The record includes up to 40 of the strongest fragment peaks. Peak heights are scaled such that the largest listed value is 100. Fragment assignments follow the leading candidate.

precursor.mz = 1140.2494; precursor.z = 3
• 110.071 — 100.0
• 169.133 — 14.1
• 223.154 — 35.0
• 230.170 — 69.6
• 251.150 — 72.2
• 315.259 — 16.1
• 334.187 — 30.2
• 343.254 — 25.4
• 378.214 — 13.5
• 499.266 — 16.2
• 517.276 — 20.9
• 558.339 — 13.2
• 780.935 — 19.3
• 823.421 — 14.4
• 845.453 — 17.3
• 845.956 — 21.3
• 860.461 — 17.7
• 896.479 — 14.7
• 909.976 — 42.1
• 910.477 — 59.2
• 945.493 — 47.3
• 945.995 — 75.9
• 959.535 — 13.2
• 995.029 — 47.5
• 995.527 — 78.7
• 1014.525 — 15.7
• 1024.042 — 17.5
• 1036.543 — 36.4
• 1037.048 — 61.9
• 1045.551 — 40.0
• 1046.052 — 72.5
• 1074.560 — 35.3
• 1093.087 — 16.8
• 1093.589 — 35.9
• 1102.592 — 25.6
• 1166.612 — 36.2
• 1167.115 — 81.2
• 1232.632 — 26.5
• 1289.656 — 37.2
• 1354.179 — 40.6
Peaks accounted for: y4 517.276, b1 +(tmt)-L 343.254, b3 +SQ 558.339, b6 +TSN 860.461, b7 +V 959.535, b8 +D 1074.560, b10^2 +K(tmt)E 780.935, b11^2 +E 845.453, b12^2 +E 909.976, b13^2 +A 945.493, b14^2 +V 995.029, b15^2 +T 1045.551, b17^2 +IE 1166.612, y4-H2O 499.266, b15-H2O^2 1036.543, b15-NH3^2 1037.048, b16-H2O^2 1093.087, b16-NH3^2 1093.589, a1 315.259, internal-HL-CO 223.154, internal-HL 251.150, internal-PVH 334.187, H immonium 110.071, intact tag 230.170, b11^2 iso1 845.956, b12^2 iso1 910.477, b13^2 iso1 945.995, b14^2 iso1 995.527, b15^2 iso1 1046.052, b17^2 iso1 1167.115
Peptide candidates:
- (tmt)-LSQTSNVDK(tmt)EEEAVTIEMNEPVHLTF	confident, 99%
Explained intensity: 85%
Bonds covered: 13 of 25
Protein: Proliferating cell nuclear antigen (Pcna, P17918)
Residues: 182-207
Taxon: Mus musculus
Peptide ends: one end was not made by the enzyme

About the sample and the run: Organisms in this study: Homo sapiens and Mus musculus. Sample details: method: TMT isobaric labelling, high pH reversed-phase fractionation, nanoLC-MS/MS DDA; fraction: fraction 10. Digestion was done with trypsin. Note that fragmentation was by HCD.